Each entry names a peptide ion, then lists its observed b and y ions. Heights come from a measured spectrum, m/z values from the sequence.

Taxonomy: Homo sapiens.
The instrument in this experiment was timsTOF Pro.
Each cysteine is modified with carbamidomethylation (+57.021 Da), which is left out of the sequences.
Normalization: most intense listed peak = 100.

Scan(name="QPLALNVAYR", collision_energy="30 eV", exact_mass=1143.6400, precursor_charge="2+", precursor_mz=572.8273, masses=[338.182, 409.219, 508.288, 622.331, 735.415, 736.435, 806.452, 807.472, 919.536, 970.536, 1016.589], heights=[35, 43, 27, 83, 94, 4, 57, 20, 100, 5, 28], label=["y2", "y3", "y4", "y5", "y6", "b7", "y7", "b8", "y8", "b9", "y9"])

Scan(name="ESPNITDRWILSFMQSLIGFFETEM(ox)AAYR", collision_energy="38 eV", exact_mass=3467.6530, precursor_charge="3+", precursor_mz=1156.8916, masses=[338.182, 409.219, 480.257, 567.250, 627.292, 706.862, 756.334, 845.917, 857.382, 953.462, 1010.004, 1066.546, 1095.057, 1133.493, 1168.591, 1212.601, 1242.125, 1306.646, 1337.583], heights=[100, 33, 64, 57, 28, 59, 70, 47, 75, 49, 27, 58, 7, 42, 58, 55, 50, 45, 7], label=["y2", "y3", "y4", "y9++", "y5", "b12++", "y6", "b14++", "y7", "b16++", "b17++", "b18++", "b19++", "y9", "b20++", "b10", "b21++", "b22++", "y11"])

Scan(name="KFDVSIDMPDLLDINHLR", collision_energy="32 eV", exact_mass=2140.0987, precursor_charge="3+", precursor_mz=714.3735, masses=[288.203, 384.212, 490.266, 497.296, 539.305, 603.336, 652.389, 687.852, 767.416, 782.911, 805.409, 936.450, 1205.664], heights=[51, 36, 94, 81, 81, 73, 29, 77, 34, 26, 43, 74, 100], label=["y2", "y6++", "b4", "y8++", "y4", "y10++", "y5", "b12++", "y6", "y13++", "b7", "b8", "y10"])

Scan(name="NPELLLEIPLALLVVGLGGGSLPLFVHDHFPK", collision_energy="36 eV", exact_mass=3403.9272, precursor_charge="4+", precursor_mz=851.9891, masses=[341.146, 454.230, 567.314, 675.372, 680.398, 747.399, 775.909, 780.379, 804.420, 809.440, 879.447, 889.473, 922.524, 988.541, 1026.516, 1236.652], heights=[58, 65, 50, 52, 44, 26, 62, 49, 57, 51, 35, 52, 82, 100, 30, 26], label=["b3", "b4", "b5", "y11++", "b6", "y13++", "y14++", "y6", "y15++", "b7", "y7", "y17++", "b8", "y19++", "y8", "y10"])

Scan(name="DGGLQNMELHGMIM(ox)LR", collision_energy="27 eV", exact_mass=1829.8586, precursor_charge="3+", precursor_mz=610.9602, masses=[230.077, 343.161, 435.238, 437.225, 493.767, 548.323, 558.289, 623.809, 679.363, 680.830, 716.303, 736.384, 744.860, 801.402, 829.912, 873.443], heights=[79, 46, 65, 45, 100, 49, 44, 68, 34, 71, 63, 46, 73, 64, 86, 66], label=["b3", "b4", "y3", "y7++", "y8++", "y4", "y9++", "y10++", "y5", "y11++", "b7", "y6", "y12++", "y13++", "y14++", "y7"])

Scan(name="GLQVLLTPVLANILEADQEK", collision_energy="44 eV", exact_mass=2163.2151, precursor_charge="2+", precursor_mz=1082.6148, masses=[398.240, 511.324, 624.408, 719.321, 725.456], heights=[74, 100, 76, 74, 92], label=["b4", "b5", "b6", "y6", "b7"])